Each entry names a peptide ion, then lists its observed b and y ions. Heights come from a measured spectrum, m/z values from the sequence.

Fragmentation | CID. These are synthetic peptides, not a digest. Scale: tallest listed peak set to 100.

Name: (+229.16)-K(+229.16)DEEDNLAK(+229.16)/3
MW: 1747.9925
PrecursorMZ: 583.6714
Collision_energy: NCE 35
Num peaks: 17
280.702 2 y3^2+
351.731 30 b2^2+
376.276 18 y1
416.252 16 b3^2+
447.313 30 y2
459.758 5 y6^2+
480.774 11 b4^2+
538.287 100 b5^2+
560.397 14 y3
595.309 18 b6^2+
651.851 25 b7^2+
674.440 43 y4
687.369 14 b8^2+
789.467 9 y5
918.509 5 y6
1047.552 9 y7
1075.567 2 b5

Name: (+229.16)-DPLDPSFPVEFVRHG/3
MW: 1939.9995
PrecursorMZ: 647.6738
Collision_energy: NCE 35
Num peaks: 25
213.098 2 y2
308.172 1 y5^2+
345.197 7 b1
369.199 7 y3
372.693 2 y6^2+
422.227 2 y7^2+
442.250 1 b2
468.268 7 y4
470.754 42 y8^2+
544.288 23 y9^2+
555.334 8 b3
587.804 6 y10^2+
615.336 20 y5
636.330 82 y11^2+
670.361 100 b4
693.844 2 y12^2+
744.379 28 y6
798.912 8 y14^2+
843.447 12 y7
854.446 22 b6
864.962 24 b13^2+
940.500 60 y8
1001.514 41 b7
1087.568 3 y9
1174.600 2 y10

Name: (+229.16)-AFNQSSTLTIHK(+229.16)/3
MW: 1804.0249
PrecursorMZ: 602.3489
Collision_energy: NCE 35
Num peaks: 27
257.171 23 y2^2+
301.207 3 b1
313.713 8 y3^2+
364.237 7 y4^2+
376.276 44 y1
420.779 4 y5^2+
448.276 6 b2
471.303 4 y6^2+
513.335 100 y2
514.819 27 y7^2+
558.335 5 y8^2+
562.319 6 b3
626.419 25 y3
679.385 1 y10^2+
690.377 11 b4
715.385 20 b11^2+
727.466 31 y4
752.920 2 y11^2+
777.409 12 b5
840.550 5 y5
864.441 11 b6
941.598 2 y6
965.489 12 b7
1028.630 1 y7
1078.573 6 b8
1179.621 7 b9
1292.705 5 b10

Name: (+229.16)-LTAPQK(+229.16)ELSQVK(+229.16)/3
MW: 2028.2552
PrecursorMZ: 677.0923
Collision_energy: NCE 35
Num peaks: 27
343.254 18 b1
376.276 27 y1
444.302 19 b2
475.344 18 y2
515.339 25 b3
549.358 14 b6^2+
603.403 12 y3
612.392 1 b4
613.879 76 b7^2+
645.413 18 y7^2+
670.421 10 b8^2+
690.435 28 y4
709.443 2 y8^2+
713.937 20 b9^2+
740.450 5 b5
757.969 100 y9^2+
777.966 36 b10^2+
793.488 36 y10^2+
803.519 23 y5
827.501 24 b11^2+
844.011 80 y11^2+
932.561 10 y6
1097.708 1 b6
1226.751 1 b7
1339.835 1 b8
1514.931 1 y9
1554.926 2 b10

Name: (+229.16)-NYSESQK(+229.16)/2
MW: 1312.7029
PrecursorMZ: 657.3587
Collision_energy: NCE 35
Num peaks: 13
344.213 50 b1
360.708 1 y4^2+
376.276 35 y1
504.334 18 y2
507.276 42 b2
591.366 100 y3
594.308 29 b3
720.409 27 y4
723.351 60 b4
807.441 82 y5
810.383 16 b5
938.442 22 b6
970.504 57 y6

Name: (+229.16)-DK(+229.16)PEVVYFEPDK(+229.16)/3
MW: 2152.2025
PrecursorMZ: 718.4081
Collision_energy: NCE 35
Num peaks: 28
294.681 4 y3^2+
345.197 8 b1
351.731 3 b2^2+
359.203 3 y4^2+
376.276 26 y1
400.258 2 b3^2+
464.779 14 b4^2+
491.303 6 y2
514.313 27 b5^2+
563.803 66 y7^2+
588.355 63 y3
613.337 2 y8^2+
645.379 86 b7^2+
677.858 12 y9^2+
702.455 6 b2
783.434 100 b9^2+
799.508 2 b3
831.961 3 b10^2+
864.466 18 y5
889.474 18 b11^2+
905.014 7 y11^2+
928.550 2 b4
1027.619 15 b5
1126.687 9 b6
1225.667 2 y8
1289.751 3 b7
1436.819 1 b8
1565.862 2 b9

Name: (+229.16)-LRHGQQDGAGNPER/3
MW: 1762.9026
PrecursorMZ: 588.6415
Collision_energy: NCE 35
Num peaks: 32
175.119 9 y1
304.162 2 y2
318.711 2 b3^2+
343.254 4 b1
347.222 6 b4^2+
401.214 9 y3
411.251 8 b5^2+
472.215 6 y9^2+
475.280 15 b6^2+
499.355 8 b2
515.257 6 y4
532.794 100 b7^2+
536.244 6 y10^2+
561.304 45 b8^2+
564.755 8 y11^2+
572.279 17 y5
596.823 9 b9^2+
625.334 17 b10^2+
633.284 11 y12^2+
636.414 4 b3
643.316 6 y6
682.355 87 b11^2+
693.436 2 b4
700.337 77 y7
711.335 6 y13^2+
730.881 9 b12^2+
795.403 77 b13^2+
815.364 13 y8
821.494 4 b5
943.423 6 y9
1064.580 2 b7
1128.503 4 y11

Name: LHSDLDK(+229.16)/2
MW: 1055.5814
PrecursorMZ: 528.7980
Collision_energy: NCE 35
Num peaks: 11
251.150 51 b2
338.182 7 b3
376.276 20 y1
453.209 7 b4
472.256 33 y6^2+
491.303 21 y2
566.293 14 b5
604.387 11 y3
681.320 10 b6
719.414 20 y4
806.446 100 y5

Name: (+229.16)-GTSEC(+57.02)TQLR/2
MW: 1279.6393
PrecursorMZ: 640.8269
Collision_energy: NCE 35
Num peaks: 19
259.158 2 y4^2+
287.192 15 b1
288.203 9 y2
388.239 44 b2
403.695 9 y6^2+
416.262 6 y3
447.211 14 y7^2+
475.271 20 b3
497.735 3 y8^2+
517.309 7 y4
604.314 100 b4
677.340 56 y5
764.345 49 b5
806.383 20 y6
865.392 29 b6
893.415 28 y7
993.451 64 b7
994.462 30 y8
1106.535 56 b8

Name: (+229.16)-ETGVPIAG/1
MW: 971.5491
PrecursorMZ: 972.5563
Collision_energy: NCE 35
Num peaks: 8
357.213 1 y4
359.213 5 b1
460.260 6 b2
517.282 36 b3
616.350 100 b4
713.403 4 b5
826.487 28 b6
897.524 21 b7

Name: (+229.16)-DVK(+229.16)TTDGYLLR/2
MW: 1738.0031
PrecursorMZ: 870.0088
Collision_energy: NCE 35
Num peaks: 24
345.197 4 b1
401.287 1 y3
444.266 2 b2
559.827 6 b6^2+
564.350 2 y4
588.337 1 b7^2+
621.372 100 y5
648.380 3 y9^2+
669.869 10 b8^2+
697.914 90 y10^2+
726.411 13 b9^2+
736.399 3 y6
782.953 10 b10^2+
801.523 5 b3
902.571 2 b4
938.494 5 y8
1003.619 1 b5
1118.646 88 b6
1175.667 1 b7
1295.752 3 y9
1338.731 2 b8
1394.820 4 y10
1451.815 2 b9
1564.899 8 b10

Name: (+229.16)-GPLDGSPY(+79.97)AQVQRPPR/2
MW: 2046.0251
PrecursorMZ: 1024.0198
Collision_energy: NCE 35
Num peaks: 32
369.224 4 y3
384.244 1 b2
497.328 5 b3
525.326 1 y4
612.355 100 b4
646.319 2 y10^2+
653.384 2 y5
669.377 10 b5
718.346 4 y12^2+
752.453 3 y6
756.409 11 b6
775.859 2 y13^2+
832.401 3 y14^2+
839.911 3 b13^2+
853.462 2 b7
880.511 7 y7
888.438 4 b14^2+
936.964 8 b15^2+
951.548 5 y8
1096.491 1 b8
1167.528 2 b9
1194.578 2 y9
1291.631 9 y10
1295.587 6 b10
1378.663 2 y11
1394.656 2 b11
1435.684 74 y12
1522.714 1 b12
1550.711 2 y13
1678.815 4 b13
1760.848 1 y15
1872.921 2 b15

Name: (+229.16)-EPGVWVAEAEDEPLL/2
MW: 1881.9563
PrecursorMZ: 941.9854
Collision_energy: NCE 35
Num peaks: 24
342.239 41 y3
359.213 31 b1
456.266 10 b2
471.281 8 y4
513.287 24 b3
586.308 20 y5
612.355 39 b4
715.351 22 y6
786.388 29 y7
798.435 35 b5
897.503 84 b6
915.431 33 y8
968.540 27 b7
986.468 20 y9
1085.536 10 y10
1097.583 53 b8
1168.620 18 b9
1271.615 16 y11
1297.663 35 b10
1370.684 2 y12
1412.690 8 b11
1427.705 2 y13
1524.758 37 y14
1541.732 100 b12

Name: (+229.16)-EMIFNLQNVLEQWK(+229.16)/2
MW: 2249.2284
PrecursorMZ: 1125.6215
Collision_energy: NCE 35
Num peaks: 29
359.213 24 b1
376.276 46 y1
490.253 51 b2
562.355 47 y2
603.337 49 b3
637.359 4 y8^2+
690.414 36 y3
750.406 30 b4
750.922 20 y10^2+
819.456 50 y4
864.449 64 b5
880.998 3 y12^2+
932.540 100 y5
946.519 25 y13^2+
977.533 53 b6
1031.609 14 y6
1105.591 80 b7
1145.652 49 y7
1219.634 43 b8
1273.710 54 y8
1318.703 43 b9
1386.794 28 y9
1431.787 24 b10
1500.837 42 y10
1560.829 30 b11
1647.906 71 y11
1688.888 16 b12
1760.990 4 y12
1874.967 6 b13